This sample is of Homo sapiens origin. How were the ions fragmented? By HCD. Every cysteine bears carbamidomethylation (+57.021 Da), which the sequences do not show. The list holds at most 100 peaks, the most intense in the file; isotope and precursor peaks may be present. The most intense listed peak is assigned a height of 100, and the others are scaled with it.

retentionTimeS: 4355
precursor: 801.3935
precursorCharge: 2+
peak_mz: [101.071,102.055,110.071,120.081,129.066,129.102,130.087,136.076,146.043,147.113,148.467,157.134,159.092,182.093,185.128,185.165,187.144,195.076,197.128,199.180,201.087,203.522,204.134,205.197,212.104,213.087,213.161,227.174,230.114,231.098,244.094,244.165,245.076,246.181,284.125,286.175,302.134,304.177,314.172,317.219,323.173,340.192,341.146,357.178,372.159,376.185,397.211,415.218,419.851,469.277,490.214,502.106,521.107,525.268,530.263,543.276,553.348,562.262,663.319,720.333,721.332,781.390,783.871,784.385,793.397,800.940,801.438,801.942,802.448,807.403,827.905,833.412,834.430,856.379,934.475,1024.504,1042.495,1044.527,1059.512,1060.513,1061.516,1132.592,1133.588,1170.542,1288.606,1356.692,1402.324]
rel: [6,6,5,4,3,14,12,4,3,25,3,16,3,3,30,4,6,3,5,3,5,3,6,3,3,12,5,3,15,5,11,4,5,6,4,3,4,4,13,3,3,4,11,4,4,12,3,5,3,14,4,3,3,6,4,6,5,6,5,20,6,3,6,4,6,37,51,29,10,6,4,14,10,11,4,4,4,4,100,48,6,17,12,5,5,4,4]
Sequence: LAETQPELGTWGDGK
Estimated probability: 0.99
Mods: none; Formula: C70H108N18O25; Theoretical neutral mass: 1600.7733 Da; Mass error: -0.5 ppm; Explained intensity: 53%; Protein's organism: Homo sapiens; Order not shown by the fragments: L1-A2, P6-E7, G12-D13
Annotated peaks:
* 147.113 = y1
* 204.134 = y2
* 376.185 = y4
* 562.262 = y5
* 663.319 = y6
* 720.333 = y7
* 833.412 = y8
* 1059.512 = y10
* 530.263 = y10++
* 1288.606 = y12
* 185.128 = b2
* 314.172 = b3
* 415.218 = b4
* 543.276 = b5
* 129.102 = y1-H2O
* 130.087 = y1-NH3
* 302.134 = y3-NH3
* 1042.495 = y10-NH3
* 1170.542 = y11-NH3
* 397.211 = b4-H2O
* 525.268 = b5-H2O
* 157.134 = a2
* 286.175 = a3
* 201.087 = internal AE
* 212.104 = internal TQ-H2O
* 213.087 = internal ET-H2O
* 230.114 = internal TQ
* 231.098 = internal ET
* 101.071 = immonium Q
* 102.055 = immonium E
* 159.092 = immonium W
* 721.332 = y7 M+1
* 1060.513 = y10 M+1
* 1061.516 = y10 M+2